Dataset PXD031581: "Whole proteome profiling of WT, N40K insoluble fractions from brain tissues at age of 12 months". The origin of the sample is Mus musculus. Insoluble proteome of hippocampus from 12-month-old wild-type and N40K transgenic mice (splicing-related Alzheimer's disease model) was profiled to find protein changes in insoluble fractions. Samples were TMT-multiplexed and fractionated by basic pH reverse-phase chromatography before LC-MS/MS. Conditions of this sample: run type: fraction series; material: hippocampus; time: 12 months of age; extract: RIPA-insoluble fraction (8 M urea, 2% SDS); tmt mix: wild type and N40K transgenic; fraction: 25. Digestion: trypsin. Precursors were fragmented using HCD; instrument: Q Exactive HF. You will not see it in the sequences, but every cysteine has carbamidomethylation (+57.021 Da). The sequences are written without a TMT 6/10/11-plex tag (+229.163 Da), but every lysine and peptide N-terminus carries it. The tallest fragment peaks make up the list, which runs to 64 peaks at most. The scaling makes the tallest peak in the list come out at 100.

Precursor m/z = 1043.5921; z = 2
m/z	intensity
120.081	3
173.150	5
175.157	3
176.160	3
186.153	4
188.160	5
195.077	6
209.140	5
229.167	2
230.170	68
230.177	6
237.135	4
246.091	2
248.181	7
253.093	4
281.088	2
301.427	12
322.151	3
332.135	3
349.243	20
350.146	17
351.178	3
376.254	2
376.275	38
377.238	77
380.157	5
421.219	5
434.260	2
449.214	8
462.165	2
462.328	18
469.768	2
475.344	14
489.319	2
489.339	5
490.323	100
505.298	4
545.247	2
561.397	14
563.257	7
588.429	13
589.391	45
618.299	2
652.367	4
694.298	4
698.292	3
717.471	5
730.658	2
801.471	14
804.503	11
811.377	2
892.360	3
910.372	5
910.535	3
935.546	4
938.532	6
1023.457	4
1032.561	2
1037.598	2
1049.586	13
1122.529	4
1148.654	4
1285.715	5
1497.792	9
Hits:
* FLVPDHVNMSELVK [very high, 99%]
Mods: only the fixed ones; Elemental formula: C90[13C]8H158N20[15N]2O25S; Error: -0.1 ppm; Share of listed intensity explained: 82%; Backbone bonds with an ion: 12 of 13; From protein: Microtubule-associated protein 1 light chain 3 alpha (Map1lc3a, Q91VR7); Observed mass: 2085.170 Da; Order taken from the database: P4-D5
Annotated peaks:
120.081	3	immonium F
173.150	5	none
175.157	3	none
176.160	3	none
186.153	4	none
188.160	5	none
195.077	6	none
209.140	5	HV-CO internal
229.167	2	none
230.170	68	cleaved tag
230.177	6	none
237.135	4	HV internal
246.091	2	NM internal
248.181	7	none
253.093	4	DH internal
281.088	2	none
301.427	12	none
322.151	3	none
332.135	3	none
349.243	20	a_1
350.146	17	PDH internal
351.178	3	HVN internal
376.254	2	none
376.275	38	y_1
377.238	77	b_1
380.157	5	none
421.219	5	none
434.260	2	none
449.214	8	VPDH internal
462.165	2	NMSE internal
462.328	18	a_2
469.768	2	none
475.344	14	y_2
489.319	2	none
489.339	5	none
490.323	100	b_2
505.298	4	none
545.247	2	none
561.397	14	a_3
563.257	7	PDHVN internal
588.429	13	y_3
589.391	45	b_3
618.299	2	none
652.367	4	none
694.298	4	PDHVNM internal
698.292	3	none
717.471	5	y_4
730.658	2	none
801.471	14	b_5
804.503	11	y_5
811.377	2	none
892.360	3	none
910.372	5	none
910.535	3	a_6
935.546	4	y_6
938.532	6	b_6
1023.457	4	none
1032.561	2	y_7-NH3
1037.598	2	b_7
1049.586	13	y_7
1122.529	4	none
1148.654	4	y_8
1285.715	5	y_9
1497.792	9	y_11